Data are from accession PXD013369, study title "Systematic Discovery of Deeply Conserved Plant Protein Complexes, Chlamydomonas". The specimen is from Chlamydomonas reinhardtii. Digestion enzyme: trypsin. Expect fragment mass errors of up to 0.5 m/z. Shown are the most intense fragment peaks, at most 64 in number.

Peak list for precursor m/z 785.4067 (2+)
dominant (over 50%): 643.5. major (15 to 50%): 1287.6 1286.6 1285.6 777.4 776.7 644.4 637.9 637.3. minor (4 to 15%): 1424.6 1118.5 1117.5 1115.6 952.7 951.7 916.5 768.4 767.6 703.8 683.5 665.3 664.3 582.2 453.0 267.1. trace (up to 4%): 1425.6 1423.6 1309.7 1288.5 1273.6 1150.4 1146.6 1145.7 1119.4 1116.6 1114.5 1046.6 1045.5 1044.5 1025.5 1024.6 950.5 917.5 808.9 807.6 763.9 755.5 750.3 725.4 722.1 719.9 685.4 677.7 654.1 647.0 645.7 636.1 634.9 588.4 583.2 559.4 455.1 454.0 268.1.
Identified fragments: b2-18 267.1 | y5-17 637.3 | y10(2+) 643.5 | y6-17 750.3 | y6 767.6 | prec-18(2+) 776.7 | b7 916.5 | b7+i 917.5 | b8 1044.5 | b8+i 1045.5 | b9 1145.7 | b9+i 1146.6 | y10 1285.6 | y10+i 1286.6 | y11-17 1424.6 | y11-17+i 1425.6
Call: QRLNQYLQTYDK (prob. 0.90)
Modifications: none
Precursor error: +2.6 ppm
Share of listed intensity explained: 56%
Protein match: 60S acidic ribosomal protein P0 (CHLRE_12g520500v5, A8J5Z0)
Protein positions: 16-27
Residues the ladder does not order: Q1-R2, L3-Y6, Y10-K12